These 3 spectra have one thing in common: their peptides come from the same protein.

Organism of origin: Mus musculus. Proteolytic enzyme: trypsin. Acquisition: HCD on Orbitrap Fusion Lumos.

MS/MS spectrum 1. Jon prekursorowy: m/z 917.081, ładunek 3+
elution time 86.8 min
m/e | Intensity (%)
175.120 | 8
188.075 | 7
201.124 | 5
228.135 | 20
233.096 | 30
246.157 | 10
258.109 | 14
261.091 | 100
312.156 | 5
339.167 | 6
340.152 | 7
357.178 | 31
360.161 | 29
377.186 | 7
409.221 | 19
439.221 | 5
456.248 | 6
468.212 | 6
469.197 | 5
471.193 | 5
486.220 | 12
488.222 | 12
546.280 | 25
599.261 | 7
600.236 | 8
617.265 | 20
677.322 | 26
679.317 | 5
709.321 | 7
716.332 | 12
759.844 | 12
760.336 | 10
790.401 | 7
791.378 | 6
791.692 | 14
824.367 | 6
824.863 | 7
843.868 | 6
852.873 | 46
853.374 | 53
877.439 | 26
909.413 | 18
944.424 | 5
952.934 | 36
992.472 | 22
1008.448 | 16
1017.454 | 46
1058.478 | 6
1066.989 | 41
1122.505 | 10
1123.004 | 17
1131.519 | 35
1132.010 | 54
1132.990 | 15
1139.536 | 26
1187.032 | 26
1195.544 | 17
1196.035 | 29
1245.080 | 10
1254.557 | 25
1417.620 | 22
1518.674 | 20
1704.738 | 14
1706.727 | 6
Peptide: MEVQEVESLGETYDFDSIMHYAR (high, 99%)
Marked peaks:
y1	175.120
y2	246.157
y3	409.221
y4	546.280
y5	677.322
y5²⁺	339.167
y6	790.401
y7	877.439
y7²⁺	439.221
y8	992.472
y9	1139.536
y10	1254.557
y11	1417.620
y11²⁺	709.321
y12	1518.674
y12²⁺	759.844
y13²⁺	824.367
y14	1704.738
y14²⁺	852.873
y15²⁺	909.413
y16²⁺	952.934
y17²⁺	1017.454
y18²⁺	1066.989
y19²⁺	1131.519
y20²⁺	1195.544
y21²⁺	1245.080
b2	261.091
b3	360.161
b4	488.222
b5	617.265
b6	716.332
y9-NH3	1122.505
y14-H2O²⁺	843.868
y16-NH3²⁺	944.424
y17-H2O²⁺	1008.448
y18-NH3²⁺	1058.478
y19-NH3²⁺	1123.004
y20-NH3²⁺	1187.032
b4-NH3	471.193
b5-NH3	600.236
a2	233.096
SL internal	201.124
VQ internal	228.135
QE internal	258.109
EVQ internal	357.178
VQEV internal	456.248
EVQE internal	486.220
y13²⁺ M+1	824.863
y14²⁺ M+1	853.374
y20²⁺ M+1	1196.035

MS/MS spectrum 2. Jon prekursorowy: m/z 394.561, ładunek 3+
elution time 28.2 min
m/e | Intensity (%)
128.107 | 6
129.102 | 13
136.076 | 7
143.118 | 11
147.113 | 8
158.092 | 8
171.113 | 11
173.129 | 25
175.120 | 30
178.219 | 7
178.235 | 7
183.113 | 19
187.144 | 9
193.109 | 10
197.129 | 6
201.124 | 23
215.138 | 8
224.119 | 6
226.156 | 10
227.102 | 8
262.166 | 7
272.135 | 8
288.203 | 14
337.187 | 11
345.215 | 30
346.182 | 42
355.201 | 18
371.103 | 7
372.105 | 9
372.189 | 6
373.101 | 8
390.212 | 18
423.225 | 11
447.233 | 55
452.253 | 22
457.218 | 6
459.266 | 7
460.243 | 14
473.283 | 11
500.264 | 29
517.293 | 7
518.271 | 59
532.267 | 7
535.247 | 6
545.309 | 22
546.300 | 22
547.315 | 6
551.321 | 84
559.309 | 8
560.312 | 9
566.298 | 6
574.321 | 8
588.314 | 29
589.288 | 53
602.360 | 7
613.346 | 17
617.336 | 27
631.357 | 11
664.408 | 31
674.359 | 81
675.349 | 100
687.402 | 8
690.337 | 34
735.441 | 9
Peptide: KPEPVLATGNR (high, 99%)
Marked peaks:
y1	175.120
y3	346.182
y4	447.233
y4²⁺	224.119
y5	518.271
y6	631.357
b2	226.156
b3	355.201
b4	452.253
b5	551.321
b6	664.408
b7	735.441
y1-NH3	158.092
y2-NH3	272.135
y5-H2O	500.264
y6-H2O	613.346
b3-H2O	337.187
PEPV internal	423.225

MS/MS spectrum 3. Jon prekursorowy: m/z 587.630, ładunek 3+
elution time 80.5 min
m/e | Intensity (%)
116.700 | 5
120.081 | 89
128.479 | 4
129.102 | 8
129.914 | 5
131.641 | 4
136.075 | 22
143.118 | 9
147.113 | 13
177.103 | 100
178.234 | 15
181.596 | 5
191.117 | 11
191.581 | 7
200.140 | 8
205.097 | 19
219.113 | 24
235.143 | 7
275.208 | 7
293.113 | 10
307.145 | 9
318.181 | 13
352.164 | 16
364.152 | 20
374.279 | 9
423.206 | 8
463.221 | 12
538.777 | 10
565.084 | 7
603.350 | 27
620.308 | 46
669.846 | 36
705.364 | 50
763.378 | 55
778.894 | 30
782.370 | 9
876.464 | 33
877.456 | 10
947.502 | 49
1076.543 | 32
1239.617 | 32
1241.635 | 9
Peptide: GFFAVYEAIC[Carbamidomethyl]GGDVKK (high, 99%)
Marked peaks:
y1	147.113
y2	275.208
y3	374.279
y6	603.350
y7	763.378
y8	876.464
y9	947.502
y10	1076.543
y10²⁺	538.777
y11	1239.617
y11²⁺	620.308
y12²⁺	669.846
y13²⁺	705.364
y14²⁺	778.894
b2	205.097
b3	352.164
b4	423.206
y1-H2O	129.102
a2	177.103
FA-CO internal	191.117
FA internal	219.113
YE internal	293.113
FAV internal	318.181
YEA internal	364.152
AVYE internal	463.221
imm F	120.081
imm Y	136.075

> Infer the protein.
Bone morphogenetic protein 1 (Bmp1, P98063).

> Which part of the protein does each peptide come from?
MEVQEVESLGETYDFDSIMHYAR (257-279), GFFAVYEAICGGDVKK (431-446), KPEPVLATGNR (831-841).

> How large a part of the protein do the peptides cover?
They cover 5% of the protein, 50 of its 991 residues.